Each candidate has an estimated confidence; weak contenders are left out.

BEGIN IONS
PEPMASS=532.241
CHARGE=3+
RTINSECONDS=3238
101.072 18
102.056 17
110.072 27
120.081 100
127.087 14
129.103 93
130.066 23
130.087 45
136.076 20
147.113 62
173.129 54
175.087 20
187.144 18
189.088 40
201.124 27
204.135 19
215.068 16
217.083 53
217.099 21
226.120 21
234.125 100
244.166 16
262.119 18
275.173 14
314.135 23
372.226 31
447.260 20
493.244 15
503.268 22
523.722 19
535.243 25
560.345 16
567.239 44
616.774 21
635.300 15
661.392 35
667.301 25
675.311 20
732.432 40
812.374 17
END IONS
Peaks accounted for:
m/z 101.072: Imm-Q
m/z 110.072: Imm-H
m/z 120.081: Imm-F
m/z 129.103: y1-18
m/z 130.087: y1-17
m/z 147.113: y1
m/z 173.129: TV-28 internal
m/z 201.124: TV internal
m/z 226.120: PQ internal
m/z 234.125: a2
m/z 262.119: b2
m/z 275.173: y2
m/z 372.226: y3
m/z 503.268: y4
m/z 523.722: y9^2
m/z 535.243: y10-64^2
m/z 567.239: y10^2
m/z 616.774: y11^2
m/z 635.300: y12-64^2
m/z 667.301: y12^2
m/z 675.311: y6
m/z 812.374: y7
Best match: NFTVSSM[Oxidation]HGDMPQK
Conf.: 99%
Close rivals: none close
PTMs: oxidation on M7 | Calculated monoisotopic mass: 1593.6916 Da | Bond coverage: 10 of 13 | Protein: Eukaryotic initiation factor 4A-III (EIF4A3, P38919) | Location: 301-314 | Measured neutral mass: 1593.701 Da

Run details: The analysed material came from Homo sapiens. Conditions of this sample: method: Q Exactive, LC-MS/MS. Fragment ions were generated by HCD.